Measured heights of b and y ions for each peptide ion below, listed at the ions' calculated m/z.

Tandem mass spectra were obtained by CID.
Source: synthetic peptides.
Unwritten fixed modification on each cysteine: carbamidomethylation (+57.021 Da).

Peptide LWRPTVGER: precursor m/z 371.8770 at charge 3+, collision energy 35
(152.584;1) = y(2) 2+
(175.119;5) = y(1)
(181.095;1) = y(3) 2+
(228.640;1) = b(3) 2+
(230.629;1) = y(4) 2+
(277.166;1) = b(4) 2+
(281.153;1) = y(5) 2+
(300.171;7) = b(2)
(304.162;1) = y(2)
(327.690;5) = b(5) 2+
(329.680;4) = y(6) 2+
(361.183;14) = y(3)
(377.224;1) = b(6) 2+
(405.735;1) = b(7) 2+
(407.730;48) = y(7) 2+
(456.272;2) = b(3)
(460.251;4) = y(4)
(470.256;1) = b(8) 2+
(500.770;100) = y(8) 2+
(553.325;1) = b(4)
(561.299;1) = y(5)
(654.372;2) = b(5)
(658.352;1) = y(6)
(753.441;1) = b(6)
(810.462;1) = b(7)

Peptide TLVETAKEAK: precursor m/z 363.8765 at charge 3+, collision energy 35
(147.113;1) = y(1)
(215.139;14) = b(2)
(218.150;4) = y(2)
(238.147;1) = y(4) 2+
(273.666;1) = y(5) 2+
(314.207;1) = b(3)
(324.190;1) = y(6) 2+
(347.193;1) = y(3)
(372.219;1) = b(7) 2+
(388.711;3) = y(7) 2+
(438.245;100) = y(8) 2+
(443.250;1) = b(4)
(472.258;1) = b(9) 2+
(475.287;1) = y(4)
(494.787;12) = y(9) 2+
(544.298;1) = b(5)
(546.325;1) = y(5)
(615.335;1) = b(6)
(647.372;1) = y(6)
(743.430;1) = b(7)
(776.415;1) = y(7)
(872.472;1) = b(8)

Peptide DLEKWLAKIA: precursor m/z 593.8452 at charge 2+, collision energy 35
(203.139;8) = y(2)
(229.118;7) = b(2)
(258.181;1) = y(5) 2+
(331.234;7) = y(3)
(351.221;1) = y(6) 2+
(358.161;10) = b(3)
(393.213;1) = b(6) 2+
(402.271;10) = y(4)
(415.268;2) = y(7) 2+
(479.790;14) = y(8) 2+
(486.256;5) = b(4)
(492.779;12) = b(8) 2+
(515.355;7) = y(5)
(536.332;45) = y(9) 2+
(549.321;100) = b(9) 2+
(672.335;10) = b(5)
(701.434;12) = y(6)
(785.419;21) = b(6)
(829.529;10) = y(7)
(856.456;48) = b(7)
(958.572;5) = y(8)
(984.551;37) = b(8)
(1071.656;1) = y(9)
(1097.635;1) = b(9)

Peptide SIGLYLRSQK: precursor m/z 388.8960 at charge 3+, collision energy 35
(138.089;1) = y(2) 2+
(147.113;1) = y(1)
(201.123;8) = b(2)
(258.145;1) = b(3)
(259.656;1) = y(4) 2+
(275.171;1) = y(2)
(316.198;1) = y(5) 2+
(362.203;1) = y(3)
(371.229;4) = b(4)
(397.730;1) = y(6) 2+
(454.272;1) = y(7) 2+
(482.782;100) = y(8) 2+
(509.788;1) = b(9) 2+
(518.305;1) = y(4)
(534.292;1) = b(5)
(539.324;1) = y(9) 2+
(631.389;1) = y(5)
(647.376;1) = b(6)
(794.452;1) = y(6)
(803.477;1) = b(7)

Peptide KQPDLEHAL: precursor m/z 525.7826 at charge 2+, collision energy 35
(203.139;2) = y(2)
(235.124;1) = y(4) 2+
(257.161;8) = b(2)
(340.198;8) = y(3)
(349.179;1) = y(6) 2+
(354.214;1) = b(3)
(356.187;1) = b(6) 2+
(397.706;1) = y(7) 2+
(424.717;51) = b(7) 2+
(460.235;69) = b(8) 2+
(461.735;4) = y(8) 2+
(469.241;28) = y(4)
(582.325;11) = y(5)
(697.352;2) = y(6)
(711.367;8) = b(6)
(794.404;100) = y(7)
(848.426;8) = b(7)
(919.463;1) = b(8)
(922.463;9) = y(8)

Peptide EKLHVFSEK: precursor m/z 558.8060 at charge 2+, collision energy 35
(258.145;12) = b(2)
(276.155;4) = y(2)
(304.182;1) = b(5) 2+
(363.187;22) = y(3)
(371.229;30) = b(3)
(373.695;1) = y(6) 2+
(421.232;1) = b(7) 2+
(430.237;9) = y(7) 2+
(485.753;5) = b(8) 2+
(494.285;51) = y(8) 2+
(508.288;15) = b(4)
(510.256;50) = y(4)
(607.356;16) = b(5)
(609.324;48) = y(5)
(746.383;81) = y(6)
(754.425;10) = b(6)
(841.457;7) = b(7)
(859.467;100) = y(7)
(970.499;22) = b(8)
(987.562;1) = y(8)

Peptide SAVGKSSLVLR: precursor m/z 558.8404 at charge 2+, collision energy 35
(159.076;1) = b(2)
(175.119;16) = y(1)
(258.145;5) = b(3)
(265.650;1) = b(6) 2+
(288.203;7) = y(2)
(294.197;1) = y(5) 2+
(309.166;1) = b(7) 2+
(315.166;4) = b(4)
(365.708;1) = b(8) 2+
(387.271;11) = y(3)
(401.761;11) = y(7) 2+
(415.243;1) = b(9) 2+
(430.272;29) = y(8) 2+
(443.261;6) = b(5)
(471.785;1) = b(10) 2+
(479.806;86) = y(9) 2+
(500.355;7) = y(4)
(515.324;10) = y(10) 2+
(530.293;10) = b(6)
(587.388;25) = y(5)
(617.325;2) = b(7)
(674.420;100) = y(6)
(730.409;2) = b(8)
(802.515;16) = y(7)
(829.478;5) = b(9)
(859.536;51) = y(8)
(942.562;4) = b(10)
(958.604;6) = y(9)

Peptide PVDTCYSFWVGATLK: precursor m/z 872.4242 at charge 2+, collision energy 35
(260.197;2) = y(2)
(312.155;34) = b(3)
(361.245;16) = y(3)
(387.729;1) = y(7) 2+
(413.203;15) = b(4)
(432.282;9) = y(4)
(461.263;1) = y(8) 2+
(489.303;72) = y(5)
(573.234;23) = b(5)
(586.311;1) = y(10) 2+
(588.372;38) = y(6)
(666.326;5) = y(11) 2+
(716.850;2) = y(12) 2+
(736.297;26) = b(6)
(774.364;74) = y(13) 2+
(774.451;74) = y(7)
(823.329;17) = b(7)
(921.519;51) = y(8)
(970.398;12) = b(8)
(1008.551;100) = y(9)
(1156.477;19) = b(9)
(1171.615;96) = y(10)
(1255.545;35) = b(10)
(1312.567;7) = b(11)
(1331.645;52) = y(11)
(1383.604;11) = b(12)
(1432.693;36) = y(12)
(1484.651;5) = b(13)
(1547.720;76) = y(13)
(1597.736;3) = b(14)
(1646.788;3) = y(14)

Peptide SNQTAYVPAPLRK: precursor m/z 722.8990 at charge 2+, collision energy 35
(303.214;1) = y(2)
(330.141;2) = b(3)
(341.224;1) = y(6) 2+
(416.298;1) = y(3)
(431.188;2) = b(4)
(472.290;1) = y(8) 2+
(502.226;4) = b(5)
(507.808;1) = y(9) 2+
(513.351;11) = y(4)
(558.332;1) = y(10) 2+
(584.388;3) = y(5)
(622.362;5) = y(11) 2+
(665.289;7) = b(6)
(679.383;1) = y(12) 2+
(681.441;100) = y(6)
(764.357;9) = b(7)
(780.509;23) = y(7)
(861.410;1) = b(8)
(932.447;2) = b(9)
(943.572;26) = y(8)
(1014.609;11) = y(9)
(1029.500;1) = b(10)
(1115.657;8) = y(10)
(1142.584;1) = b(11)
(1243.716;1) = y(11)
(1298.685;2) = b(12)